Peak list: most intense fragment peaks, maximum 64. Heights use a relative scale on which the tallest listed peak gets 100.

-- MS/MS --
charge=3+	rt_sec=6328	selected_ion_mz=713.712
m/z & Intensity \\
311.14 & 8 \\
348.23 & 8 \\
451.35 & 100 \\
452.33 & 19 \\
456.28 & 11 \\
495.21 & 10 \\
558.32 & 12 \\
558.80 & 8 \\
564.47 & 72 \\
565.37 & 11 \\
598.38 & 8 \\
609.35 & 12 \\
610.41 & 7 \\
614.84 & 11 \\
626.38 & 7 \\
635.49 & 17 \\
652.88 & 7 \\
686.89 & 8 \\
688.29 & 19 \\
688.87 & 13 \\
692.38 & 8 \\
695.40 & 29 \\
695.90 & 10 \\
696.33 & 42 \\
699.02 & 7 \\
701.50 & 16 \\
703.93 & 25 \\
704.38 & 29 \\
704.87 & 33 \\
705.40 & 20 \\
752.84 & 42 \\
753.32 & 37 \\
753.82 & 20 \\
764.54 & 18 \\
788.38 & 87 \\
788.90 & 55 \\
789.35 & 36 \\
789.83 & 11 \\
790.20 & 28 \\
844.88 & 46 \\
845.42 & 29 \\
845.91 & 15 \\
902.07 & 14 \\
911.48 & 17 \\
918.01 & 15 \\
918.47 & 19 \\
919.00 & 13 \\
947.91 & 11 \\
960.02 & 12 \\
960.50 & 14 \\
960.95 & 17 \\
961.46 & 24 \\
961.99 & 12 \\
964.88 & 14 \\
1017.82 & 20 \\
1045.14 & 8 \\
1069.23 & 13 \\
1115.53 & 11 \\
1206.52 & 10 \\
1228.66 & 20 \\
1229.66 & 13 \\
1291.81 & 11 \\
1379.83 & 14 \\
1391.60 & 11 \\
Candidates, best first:
1. (itraq8)-SYLNM(ox)DAIM(ox)EAIK(itraq8), 99%
PTMs: an iTRAQ 8-plex tag on the N-terminus, oxidation on M5, oxidation on M9 and an iTRAQ 8-plex tag on K13
Chemical formula: C79[13C]14H155N21[15N]2O29S2
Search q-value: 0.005
Source protein: Propionyl-CoA carboxylase alpha chain, mitochondrial (PCCA, P05165)
Protein positions: 120-132
Organism: Homo sapiens
Observed mass: 2138.114 Da
Order taken from the database: S1-A7
Peak assignments: {"451.35": "y1", "452.33": "y1 isotope", "558.32": "b7 2+", "564.47": "y2", "565.37": "y2 isotope", "614.84": "b8 2+", "635.49": "y3", "688.29": "b9 2+", "752.84": "b10 2+", "764.54": "y4", "788.38": "b11 2+", "844.88": "b12 2+", "911.48": "y5 or b5-H2O", "1115.53": "b7", "1228.66": "b8", "1229.66": "b8 isotope"}

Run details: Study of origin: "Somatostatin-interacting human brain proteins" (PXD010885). In terms of species, the sample is from Homo sapiens. Experimental condition: material: brain frontal lobe extract; clinical group: non-dementia postmortem; extract: streptavidin affinity capture eluate with biotinylated somatostatin peptide baits; mixed baits: SST28, SST14, SST14Δ7–10 control. The protein sample was treated with trypsin for digestion. MS instrument: Orbitrap Fusion ETD | fragmentation: CID. Fragments were measured at unit resolution, so match them within 0.5 m/z.